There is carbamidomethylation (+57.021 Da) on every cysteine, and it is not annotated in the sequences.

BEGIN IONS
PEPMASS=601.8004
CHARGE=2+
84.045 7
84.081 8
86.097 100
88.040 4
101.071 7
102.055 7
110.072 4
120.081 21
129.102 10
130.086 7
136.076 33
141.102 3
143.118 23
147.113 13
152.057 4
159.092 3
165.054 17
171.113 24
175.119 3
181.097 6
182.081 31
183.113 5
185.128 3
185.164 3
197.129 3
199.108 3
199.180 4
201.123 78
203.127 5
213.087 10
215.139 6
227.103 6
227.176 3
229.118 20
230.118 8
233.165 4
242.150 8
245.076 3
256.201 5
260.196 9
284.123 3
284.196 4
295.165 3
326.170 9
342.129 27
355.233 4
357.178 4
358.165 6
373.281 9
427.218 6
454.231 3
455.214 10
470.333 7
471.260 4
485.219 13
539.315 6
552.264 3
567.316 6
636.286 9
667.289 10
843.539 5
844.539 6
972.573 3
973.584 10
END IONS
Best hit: GLAPDLPEDLY 0.99
Chemical formula: C55H83N11O19
Explained intensity: 47%
Organism: Mus musculus
Neutral mass: 1201.586 Da
Fragment ions:
- 182.081: y(1)
- 295.165: y(2)
- 636.286: y(5)
- 171.113: b(2)
- 242.150: b(3)
- 454.231: b(5)
- 567.316: b(6)
- 143.118: a(2)
- 539.315: a(6)
- 284.123: int(APD)
- 326.170: int(PDL)
- 342.129: int(PED)
- 455.214: int(DLPE)
- 552.264: int(PDLPE)
- 667.289: int(PDLPED)
- 84.045: immonium E-H2O
- 86.097: immonium L/I
- 88.040: immonium D
- 102.055: immonium E
- 136.076: immonium Y

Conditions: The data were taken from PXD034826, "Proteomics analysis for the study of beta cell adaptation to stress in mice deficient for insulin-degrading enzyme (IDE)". Sample species: Mus musculus. The proteins were cleaved with trypsin. Spectra were acquired on timsTOF. These are deconvoluted peaks, so an ion of higher charge, the precursor included, can appear at its 1+ m/z.